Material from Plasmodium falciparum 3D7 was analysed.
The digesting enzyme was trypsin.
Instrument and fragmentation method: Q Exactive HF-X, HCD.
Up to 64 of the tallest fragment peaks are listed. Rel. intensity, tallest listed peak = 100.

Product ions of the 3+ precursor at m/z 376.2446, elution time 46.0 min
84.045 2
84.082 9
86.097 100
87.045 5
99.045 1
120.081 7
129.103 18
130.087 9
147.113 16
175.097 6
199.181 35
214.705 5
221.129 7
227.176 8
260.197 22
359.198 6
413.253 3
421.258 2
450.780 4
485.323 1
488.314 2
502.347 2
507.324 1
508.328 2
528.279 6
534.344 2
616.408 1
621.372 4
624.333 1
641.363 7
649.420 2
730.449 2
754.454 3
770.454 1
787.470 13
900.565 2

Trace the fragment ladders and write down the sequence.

Neutral mass 1125.712 Da (precursor m/z 376.2446, 3+).

We read the y series from the C-terminus, starting from water plus a proton (19.018):
y1 147.113: +128.095 = K
y2 260.197: +113.084 = L/I
y4 488.314: +228.117 = a gap, perhaps D + L/I, or E + V
y5 616.408: +128.094 = K
y6 730.449: +114.041 = N
y7 787.470: +57.021 = G
y8 900.565: +113.095 = L/I
Last y -> MH+ (whole peptide): 226.15 = tentatively L/I + L/I

Putting the steps together: <226.15>LGNK<228.117>LK. This is not a full sequence. I and L are not distinguished.

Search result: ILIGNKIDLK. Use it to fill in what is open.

IL accounts for the 226.15 gap (calc. 226.168).
ID accounts for the 228.117 gap (calc. 228.111).
Total: 1125.712 Da calculated, 1125.712 Da from the precursor.

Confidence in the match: firm
Fragment ions: y1 at 147.113; y2 at 260.197; y4 at 488.314; y5 at 616.408; y6 at 730.449; y7 at 787.470; y8 at 900.565; y8++ at 450.780; y9++ at 507.324; b2 at 227.176; y1-H2O at 129.103; y1-NH3 at 130.087; y7-NH3 at 770.454; a2 at 199.181; int IGNK at 413.253; imm K-NH3 at 84.082; imm L/I at 86.097